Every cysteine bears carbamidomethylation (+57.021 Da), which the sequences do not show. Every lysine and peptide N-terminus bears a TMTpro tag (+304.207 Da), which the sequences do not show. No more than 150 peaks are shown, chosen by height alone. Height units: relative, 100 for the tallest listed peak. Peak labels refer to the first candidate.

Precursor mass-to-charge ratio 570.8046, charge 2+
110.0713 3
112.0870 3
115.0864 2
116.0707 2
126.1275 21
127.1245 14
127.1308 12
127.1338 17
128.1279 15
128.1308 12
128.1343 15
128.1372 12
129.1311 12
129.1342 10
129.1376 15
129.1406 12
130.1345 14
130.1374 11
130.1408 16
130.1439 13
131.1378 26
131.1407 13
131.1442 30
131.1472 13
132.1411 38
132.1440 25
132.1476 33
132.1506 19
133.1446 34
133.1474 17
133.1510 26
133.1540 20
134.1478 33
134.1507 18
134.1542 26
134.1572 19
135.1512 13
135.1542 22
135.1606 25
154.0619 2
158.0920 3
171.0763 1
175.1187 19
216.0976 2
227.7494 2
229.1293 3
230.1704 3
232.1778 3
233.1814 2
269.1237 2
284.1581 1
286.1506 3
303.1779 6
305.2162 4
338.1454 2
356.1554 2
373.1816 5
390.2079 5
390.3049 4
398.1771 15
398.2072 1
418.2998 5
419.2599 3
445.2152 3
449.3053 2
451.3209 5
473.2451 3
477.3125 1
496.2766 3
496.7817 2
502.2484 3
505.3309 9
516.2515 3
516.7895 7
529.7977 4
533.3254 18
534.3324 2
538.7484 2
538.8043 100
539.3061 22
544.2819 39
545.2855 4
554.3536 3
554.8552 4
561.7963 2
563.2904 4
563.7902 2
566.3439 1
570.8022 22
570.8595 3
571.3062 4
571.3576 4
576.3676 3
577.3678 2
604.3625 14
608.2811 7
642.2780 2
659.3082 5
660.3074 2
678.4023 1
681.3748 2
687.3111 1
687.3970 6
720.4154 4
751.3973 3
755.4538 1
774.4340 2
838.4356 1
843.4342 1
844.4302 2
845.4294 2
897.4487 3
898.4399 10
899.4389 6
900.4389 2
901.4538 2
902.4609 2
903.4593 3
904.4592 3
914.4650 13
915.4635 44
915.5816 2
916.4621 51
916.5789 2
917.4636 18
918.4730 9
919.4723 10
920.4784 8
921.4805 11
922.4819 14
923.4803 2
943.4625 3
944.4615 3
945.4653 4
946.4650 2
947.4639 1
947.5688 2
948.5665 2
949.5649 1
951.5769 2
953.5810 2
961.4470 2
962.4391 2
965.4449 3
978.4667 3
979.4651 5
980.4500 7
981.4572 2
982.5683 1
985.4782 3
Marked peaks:
175.12 y1 +R
303.18 y2 +Q
390.21 y3 +S
269.12 y4++ +M[Oxidation]
608.28 y5 +A
418.30 b1 +L
533.33 b2 +D
604.36 b3 +A
751.40 b4 +M[Oxidation]
838.44 b5 +S
158.09 y1-NH3
286.15 y2-NH3
373.18 y3-NH3
473.25 y4-CH4SO
544.28 y5-CH4SO
659.31 y6-CH4SO
687.40 b4-CH4SO
774.43 b5-CH4SO
390.30 a1
505.33 a2
576.37 a3
538.80 prec-CH4SO++
561.80 prec-H2O++
570.80 prec++
112.09 imm. R-NH3
305.22 whole tag
126.13 reporter
127.12 reporter
127.13 reporter
127.13 reporter
128.13 reporter
128.13 reporter
128.13 reporter
128.14 reporter
129.13 reporter
129.13 reporter
129.14 reporter
129.14 reporter
130.13 reporter
130.14 reporter
130.14 reporter
130.14 reporter
131.14 reporter
131.14 reporter
131.14 reporter
131.15 reporter
132.14 reporter
132.14 reporter
132.15 reporter
132.15 reporter
133.14 reporter
133.15 reporter
133.15 reporter
133.15 reporter
134.15 reporter
134.15 reporter
134.15 reporter
134.16 reporter
135.15 reporter
135.15 reporter
135.16 reporter
534.33 b2 M+1
539.31 prec-CH4SO++ M+1
545.29 y5-CH4SO M+1
571.31 prec++ M+1
660.31 y6-CH4SO M+1
Best match: LDAM[Oxidation]SQR
How sure: 0.99
PTMs: oxidation on M4 | Chemical formula: C40[13C]7H82N12[15N]2O16S | Error: +1.5 ppm | Explained intensity: 72% | Bond coverage: 6 of 6 | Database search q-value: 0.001 | Protein: 1-phosphatidylinositol 4,5-bisphosphate phosphodiesterase delta-3 (PLCD3, Q8N3E9) | Observed mass: 1139.595 Da | Stretches of unproven order: none

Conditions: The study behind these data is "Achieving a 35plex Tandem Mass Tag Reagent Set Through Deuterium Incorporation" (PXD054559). The sample analysed here came from Homo sapiens. Sample conditions: material: cells. Protein cleavage by trypsin. Acquired with HCD fragmentation.